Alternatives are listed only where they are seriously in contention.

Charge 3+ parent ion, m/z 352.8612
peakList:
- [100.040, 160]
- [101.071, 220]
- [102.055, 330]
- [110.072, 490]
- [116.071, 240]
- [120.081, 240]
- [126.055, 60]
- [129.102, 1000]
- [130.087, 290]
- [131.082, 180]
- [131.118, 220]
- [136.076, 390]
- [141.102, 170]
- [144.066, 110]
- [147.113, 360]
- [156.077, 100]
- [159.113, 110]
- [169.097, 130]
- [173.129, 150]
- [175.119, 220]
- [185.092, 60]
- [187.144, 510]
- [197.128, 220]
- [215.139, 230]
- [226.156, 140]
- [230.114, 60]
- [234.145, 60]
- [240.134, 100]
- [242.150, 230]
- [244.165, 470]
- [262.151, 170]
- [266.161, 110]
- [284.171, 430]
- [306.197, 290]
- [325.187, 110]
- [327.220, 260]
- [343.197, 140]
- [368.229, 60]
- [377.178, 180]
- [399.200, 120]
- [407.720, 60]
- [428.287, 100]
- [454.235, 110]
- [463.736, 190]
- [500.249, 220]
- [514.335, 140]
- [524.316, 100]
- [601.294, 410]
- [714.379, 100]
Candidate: IQTLTTDHK
Conf.: high, 99%
Elemental formula: C45H77N13O16 | Calculated monoisotopic mass: 1055.5611 Da | Intensity explained: 42% | Bond coverage: 7 of 8 | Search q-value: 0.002 | Source protein: 1-phosphatidylinositol 4,5-bisphosphate phosphodiesterase (Plcb4, Q91UZ1) | Location: 1002-1010 | Organism: Mus musculus | Residues whose order the peaks leave open: I1-Q2
Annotation: imm Q 101.071, imm H 110.072, y1-H2O 129.102, y1-NH3 130.087, y1 147.113, b2 242.150, y2-H2O 266.161, y2 284.171, b3-H2O 325.187, b3 343.197, y3 399.200, y8-NH3^2 463.736, y4 500.249, y5 601.294, y6 714.379

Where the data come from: Taxon: Mus musculus. The sample: material: brain. Cleaved with trypsin. Which instrument? Q Exactive.